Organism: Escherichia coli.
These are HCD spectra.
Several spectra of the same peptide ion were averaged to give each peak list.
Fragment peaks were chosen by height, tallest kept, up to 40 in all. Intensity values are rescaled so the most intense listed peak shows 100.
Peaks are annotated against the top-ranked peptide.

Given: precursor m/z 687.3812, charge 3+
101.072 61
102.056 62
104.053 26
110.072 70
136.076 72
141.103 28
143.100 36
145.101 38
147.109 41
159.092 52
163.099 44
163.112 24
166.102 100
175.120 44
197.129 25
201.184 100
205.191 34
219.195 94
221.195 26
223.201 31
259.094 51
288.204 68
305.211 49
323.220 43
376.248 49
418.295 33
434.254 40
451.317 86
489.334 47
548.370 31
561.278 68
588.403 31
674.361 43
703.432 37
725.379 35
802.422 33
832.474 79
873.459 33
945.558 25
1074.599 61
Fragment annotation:
- y1 +R, 175.120
- y5, 561.278
- y6 +L, 674.361
- y7 +Q, 802.422
- y8 +A, 873.459
- b1 +[iTRAQ8plex]-A, 376.248
- b2 +L, 489.334
- b3 +V, 588.403
- b4 +D, 703.432
- b5 +E, 832.474
- b6 +L, 945.558
- b7 +E, 1074.599
- immonium Q, 101.072
- immonium E, 102.056
- tag ion, 305.211
Peptide: [iTRAQ8plex]-ALVDELELAQLSANNR (confidence 0.99)
Formula: C81[13C]7H150N25[15N]O30
Calculated mass: 2059.1216 Da
Cleavages seen: 12 of 15
Protein: Miniconductance mechanosensitive channel MscM (mscM, P39285)
Species: Escherichia coli
Order not shown by the fragments: S12-N15